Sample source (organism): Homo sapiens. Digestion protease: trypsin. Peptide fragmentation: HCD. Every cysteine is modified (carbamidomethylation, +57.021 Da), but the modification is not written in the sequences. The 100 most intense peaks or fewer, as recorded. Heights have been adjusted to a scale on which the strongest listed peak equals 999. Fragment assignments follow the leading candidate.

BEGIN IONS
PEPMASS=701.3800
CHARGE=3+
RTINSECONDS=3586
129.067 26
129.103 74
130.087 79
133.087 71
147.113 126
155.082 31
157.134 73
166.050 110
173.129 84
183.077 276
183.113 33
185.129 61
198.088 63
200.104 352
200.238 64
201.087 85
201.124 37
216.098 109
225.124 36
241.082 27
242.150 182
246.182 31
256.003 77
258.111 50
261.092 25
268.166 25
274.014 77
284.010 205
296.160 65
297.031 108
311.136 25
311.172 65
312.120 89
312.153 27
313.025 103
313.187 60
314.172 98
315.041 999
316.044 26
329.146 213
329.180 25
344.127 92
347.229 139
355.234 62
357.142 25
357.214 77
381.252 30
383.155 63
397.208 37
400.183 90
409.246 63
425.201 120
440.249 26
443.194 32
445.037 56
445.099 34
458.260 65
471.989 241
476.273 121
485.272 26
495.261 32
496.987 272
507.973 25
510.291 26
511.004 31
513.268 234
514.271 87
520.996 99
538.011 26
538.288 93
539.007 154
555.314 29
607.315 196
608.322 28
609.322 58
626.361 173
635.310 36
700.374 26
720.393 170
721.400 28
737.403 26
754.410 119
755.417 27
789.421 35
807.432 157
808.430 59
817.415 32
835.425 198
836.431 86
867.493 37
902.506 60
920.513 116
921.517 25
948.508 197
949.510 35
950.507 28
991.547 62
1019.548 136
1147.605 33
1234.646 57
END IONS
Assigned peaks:
147.11	y1 +K
246.18	y2 +V
347.23	y3 +T
476.27	y4 +E
607.32	y5 +M
720.39	y6 +L
807.43	y7 +S
920.51	y8 +L
510.29	y9^2 +V
200.10	b2 +AQ
329.15	b3 +E
400.18	b4 +A
513.27	b5 +L
754.41	b7 +LQ
867.49	b8 +L
129.10	y1-H2O
130.09	y1-NH3
458.26	y4-H2O
789.42	y7-H2O
902.51	y8-H2O
183.08	b2-NH3
311.14	b3-H2O
312.12	b3-NH3
383.16	b4-NH3
495.26	b5-H2O
609.32	b6-NH3
485.27	a5
296.16	internal EAL-H2O
311.17	internal QLS-H2O
314.17	internal EAL
329.18	internal QLS
355.23	internal LLQ
514.27	b5+i
608.32	y5+i
721.40	y6+i
755.42	b7+i
808.43	y7+i
921.52	y8+i
Suggested sequence: AQEALLQLSQ(deam)VLSLMETVK
Probability: 60%
Runners-up: AQEALLQLSQVLSLMETVK isolated at M+1 (30%)